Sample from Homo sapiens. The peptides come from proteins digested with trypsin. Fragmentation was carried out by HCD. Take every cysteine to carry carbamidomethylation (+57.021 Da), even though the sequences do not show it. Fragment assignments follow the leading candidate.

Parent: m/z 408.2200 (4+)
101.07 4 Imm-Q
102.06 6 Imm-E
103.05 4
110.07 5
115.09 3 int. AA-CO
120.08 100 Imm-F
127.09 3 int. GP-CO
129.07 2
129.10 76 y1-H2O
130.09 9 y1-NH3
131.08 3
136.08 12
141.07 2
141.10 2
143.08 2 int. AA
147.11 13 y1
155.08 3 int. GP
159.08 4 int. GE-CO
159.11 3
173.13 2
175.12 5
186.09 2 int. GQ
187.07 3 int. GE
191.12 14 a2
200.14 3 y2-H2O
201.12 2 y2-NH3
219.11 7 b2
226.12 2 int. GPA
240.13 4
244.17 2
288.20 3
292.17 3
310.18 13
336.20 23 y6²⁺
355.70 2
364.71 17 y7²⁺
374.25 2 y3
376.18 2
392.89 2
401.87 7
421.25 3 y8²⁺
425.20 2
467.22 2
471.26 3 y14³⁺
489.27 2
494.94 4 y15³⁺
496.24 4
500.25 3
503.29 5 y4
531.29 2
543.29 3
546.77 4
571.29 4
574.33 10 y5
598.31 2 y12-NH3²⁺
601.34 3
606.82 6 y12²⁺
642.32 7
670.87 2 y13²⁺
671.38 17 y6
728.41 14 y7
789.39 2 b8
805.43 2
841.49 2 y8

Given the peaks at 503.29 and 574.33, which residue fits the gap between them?
The gap comes to 71.04. The residue that fits is alanine (A), residue mass 71.04.

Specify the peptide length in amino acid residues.
Peptide length = 16 residues.

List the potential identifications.
FAAKGEGQLGPAERAK
P(correct): 0.90

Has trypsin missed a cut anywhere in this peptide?
The enzyme failed to cut after K4 and R14, giving a count of 2.